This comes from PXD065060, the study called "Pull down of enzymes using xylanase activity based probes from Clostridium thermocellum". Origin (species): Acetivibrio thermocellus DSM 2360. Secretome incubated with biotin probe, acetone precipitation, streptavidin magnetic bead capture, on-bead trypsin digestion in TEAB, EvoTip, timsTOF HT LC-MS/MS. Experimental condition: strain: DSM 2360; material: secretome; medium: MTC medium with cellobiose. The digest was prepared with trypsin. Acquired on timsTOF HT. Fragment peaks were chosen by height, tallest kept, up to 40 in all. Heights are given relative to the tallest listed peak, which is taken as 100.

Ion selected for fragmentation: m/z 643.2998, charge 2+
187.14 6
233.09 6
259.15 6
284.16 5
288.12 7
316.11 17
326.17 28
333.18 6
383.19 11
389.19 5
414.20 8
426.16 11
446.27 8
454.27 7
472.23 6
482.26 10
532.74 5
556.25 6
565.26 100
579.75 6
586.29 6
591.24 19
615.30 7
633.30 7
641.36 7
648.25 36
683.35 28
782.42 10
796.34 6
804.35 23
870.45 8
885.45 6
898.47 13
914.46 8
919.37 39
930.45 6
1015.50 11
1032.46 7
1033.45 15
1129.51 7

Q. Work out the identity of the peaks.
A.
mz,ion
316.11,y2
326.17,internal PID
383.19,internal PIDG
426.16,y3-18
454.27,a5
482.26,b5
556.25,y10-18^2
565.26,y10^2
591.24,y4
648.25,y5
804.35,y7
919.37,y8
1032.46,y9
1129.51,y10

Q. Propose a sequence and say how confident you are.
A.
* GVPIDGVGFQC(cam)H - 0.99

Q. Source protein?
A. Endo-1,4-beta-xylanase Z (xynZ, P10478), residues 712 to 723.

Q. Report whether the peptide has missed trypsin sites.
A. Zero missed sites.

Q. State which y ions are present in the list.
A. y2, y4, y5, y7, y8, y9 and y10.

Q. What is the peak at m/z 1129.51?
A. The peak at m/z 1129.51 is assigned to y10, which represents the last 10 residues (PIDGVGFQCH), charge 1+.